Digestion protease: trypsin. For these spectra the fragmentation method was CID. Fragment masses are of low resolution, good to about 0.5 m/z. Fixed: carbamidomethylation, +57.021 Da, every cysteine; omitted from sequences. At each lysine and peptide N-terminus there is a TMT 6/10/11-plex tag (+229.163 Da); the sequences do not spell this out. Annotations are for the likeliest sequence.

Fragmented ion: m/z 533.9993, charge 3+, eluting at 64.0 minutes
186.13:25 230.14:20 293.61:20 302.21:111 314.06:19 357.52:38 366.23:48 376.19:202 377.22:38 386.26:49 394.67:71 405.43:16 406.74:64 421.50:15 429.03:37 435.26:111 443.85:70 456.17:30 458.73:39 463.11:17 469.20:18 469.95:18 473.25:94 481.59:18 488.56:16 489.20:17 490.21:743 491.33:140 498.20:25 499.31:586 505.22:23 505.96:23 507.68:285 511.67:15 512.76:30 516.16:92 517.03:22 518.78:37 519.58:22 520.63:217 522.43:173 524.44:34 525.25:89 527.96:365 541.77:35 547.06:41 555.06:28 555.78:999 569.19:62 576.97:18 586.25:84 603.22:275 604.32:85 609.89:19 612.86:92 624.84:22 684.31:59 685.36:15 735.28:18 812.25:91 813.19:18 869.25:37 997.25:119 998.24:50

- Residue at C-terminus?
  Residue: lysine (K).

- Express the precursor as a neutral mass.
  1598.976 Da, which is the difference m/z − 1.00728 multiplied by 3.

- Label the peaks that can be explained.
  302.21: y3(2+); 376.19: y1; 377.22: y1 iso1; 435.26: b6(2+); 458.73: y6(2+); 473.25: y2-NH3; 490.21: y2; 491.33: y2 iso1; 499.31: b7(2+); 527.96: p-H2O(3+); 555.78: b8(2+); 586.25: y3-NH3; 603.22: y3; 604.32: y3 iso1; 612.86: b9(2+); 684.31: b4; 685.36: b4 iso1

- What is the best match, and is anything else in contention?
  * INNIAIEINK [95%]

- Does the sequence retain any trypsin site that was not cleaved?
  No.

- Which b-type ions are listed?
  b4, b6, b7, b8 and b9.

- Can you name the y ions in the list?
  y1, y2, y3 and y6.